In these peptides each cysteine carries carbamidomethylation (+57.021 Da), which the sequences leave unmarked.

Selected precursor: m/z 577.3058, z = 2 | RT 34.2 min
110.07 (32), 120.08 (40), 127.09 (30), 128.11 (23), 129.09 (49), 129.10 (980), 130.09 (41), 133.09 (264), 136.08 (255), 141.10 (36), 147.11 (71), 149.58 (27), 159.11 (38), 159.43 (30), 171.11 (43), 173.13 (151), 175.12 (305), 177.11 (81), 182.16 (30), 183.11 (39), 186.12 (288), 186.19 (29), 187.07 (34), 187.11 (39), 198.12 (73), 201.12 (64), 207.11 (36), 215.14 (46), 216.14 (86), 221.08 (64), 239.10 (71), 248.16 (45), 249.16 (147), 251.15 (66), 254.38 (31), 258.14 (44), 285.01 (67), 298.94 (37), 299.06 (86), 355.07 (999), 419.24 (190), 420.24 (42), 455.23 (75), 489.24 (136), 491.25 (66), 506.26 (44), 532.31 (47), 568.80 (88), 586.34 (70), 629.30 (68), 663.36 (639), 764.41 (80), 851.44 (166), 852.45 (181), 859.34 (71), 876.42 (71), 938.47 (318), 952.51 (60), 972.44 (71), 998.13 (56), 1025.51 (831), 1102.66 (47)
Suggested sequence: KSSSTPFPFR
Confidence: very high, 99%
Not ruled out: none in contention
Mods: none | Formula: C53H80N14O15 | Calculated mass: 1152.5928 Da | Bond coverage: 7 of 9 | Species: Homo sapiens | Observed mass: 1152.597 Da
Identified fragments:
110.07 32 unassigned
120.08 40 imm F
127.09 30 unassigned
128.11 23 unassigned
129.09 49 unassigned
129.10 980 unassigned
130.09 41 unassigned
133.09 264 unassigned
136.08 255 unassigned
141.10 36 unassigned
147.11 71 unassigned
149.58 27 unassigned
159.11 38 unassigned
159.43 30 unassigned
171.11 43 unassigned
173.13 151 unassigned
175.12 305 y1
177.11 81 unassigned
182.16 30 unassigned
183.11 39 unassigned
186.12 288 unassigned
186.19 29 unassigned
187.07 34 unassigned
187.11 39 unassigned
198.12 73 b2-H2O
201.12 64 unassigned
207.11 36 unassigned
215.14 46 unassigned
216.14 86 b2
221.08 64 unassigned
239.10 71 unassigned
248.16 45 unassigned
249.16 147 unassigned
251.15 66 unassigned
254.38 31 unassigned
258.14 44 unassigned
285.01 67 unassigned
298.94 37 unassigned
299.06 86 unassigned
355.07 999 unassigned
419.24 190 y3
420.24 42 unassigned
455.23 75 unassigned
489.24 136 unassigned
491.25 66 b5
506.26 44 unassigned
532.31 47 unassigned
568.80 88 precursor-NH3++
586.34 70 unassigned
629.30 68 unassigned
663.36 639 y5
764.41 80 y6
851.44 166 y7
852.45 181 y7 isotope
859.34 71 unassigned
876.42 71 unassigned
938.47 318 unassigned
952.51 60 unassigned
972.44 71 unassigned
998.13 56 unassigned
1025.51 831 y9
1102.66 47 unassigned

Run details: This one is from Homo sapiens. Fragmentation technique: HCD.